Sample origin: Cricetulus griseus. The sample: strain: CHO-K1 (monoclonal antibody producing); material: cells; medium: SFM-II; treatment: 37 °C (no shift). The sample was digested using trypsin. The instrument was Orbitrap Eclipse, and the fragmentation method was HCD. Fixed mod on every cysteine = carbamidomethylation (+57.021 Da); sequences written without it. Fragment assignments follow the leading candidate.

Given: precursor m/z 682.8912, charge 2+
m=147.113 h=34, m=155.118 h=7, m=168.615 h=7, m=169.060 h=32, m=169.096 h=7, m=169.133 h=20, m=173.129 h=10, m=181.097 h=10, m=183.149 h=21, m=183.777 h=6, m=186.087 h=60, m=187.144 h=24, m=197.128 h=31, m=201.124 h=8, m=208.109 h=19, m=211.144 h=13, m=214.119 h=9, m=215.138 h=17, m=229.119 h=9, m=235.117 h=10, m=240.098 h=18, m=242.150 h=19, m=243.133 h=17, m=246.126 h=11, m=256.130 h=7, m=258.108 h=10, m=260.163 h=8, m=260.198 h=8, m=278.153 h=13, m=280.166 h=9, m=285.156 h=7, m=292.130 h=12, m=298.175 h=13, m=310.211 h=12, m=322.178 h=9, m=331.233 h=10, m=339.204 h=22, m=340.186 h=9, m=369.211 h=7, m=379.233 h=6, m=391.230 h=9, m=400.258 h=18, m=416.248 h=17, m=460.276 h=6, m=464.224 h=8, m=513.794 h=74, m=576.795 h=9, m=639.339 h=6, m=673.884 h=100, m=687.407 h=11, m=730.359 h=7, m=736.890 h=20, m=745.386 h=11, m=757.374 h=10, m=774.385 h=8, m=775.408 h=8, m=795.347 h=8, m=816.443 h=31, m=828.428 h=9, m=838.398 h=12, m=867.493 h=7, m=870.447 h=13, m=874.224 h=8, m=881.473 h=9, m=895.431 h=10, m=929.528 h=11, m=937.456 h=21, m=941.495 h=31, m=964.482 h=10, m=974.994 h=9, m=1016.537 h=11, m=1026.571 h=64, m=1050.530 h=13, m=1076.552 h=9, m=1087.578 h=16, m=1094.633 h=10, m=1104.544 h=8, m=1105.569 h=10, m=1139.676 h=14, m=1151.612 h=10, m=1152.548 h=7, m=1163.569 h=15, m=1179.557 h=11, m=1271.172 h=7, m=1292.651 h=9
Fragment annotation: y1 +K (147.113) | y2 +L (260.198) | y3 +A (331.233) | y4 +E (460.276) | y6 +QV (687.407) | y7 +E (816.443) | y8 +L (929.528) | y9 +P (1026.571) | y9^2 (513.794) | y10 +I (1139.676) | b3 +QPI (339.204) | b10 (1105.569) | b2-H2O (208.109) | b3-NH3 (322.178) | b9-H2O (1016.537) | b10-H2O (1087.578) | precursor-H2O^2 (673.884) | internal PLE (340.186)
Possible sequences:
1. QPIPLEQVEALK (prob. 99%)
Modified residues: none
Precursor mass error: -2.4 ppm
Bond coverage: 9 of 11
Protein match: Uveal autoantigen with coiled-coil domains and ankyrin repeats (Uaca, A0A8C2L8F7)
Protein's organism: Cricetulus griseus
Precursor neutral mass: 1363.768 Da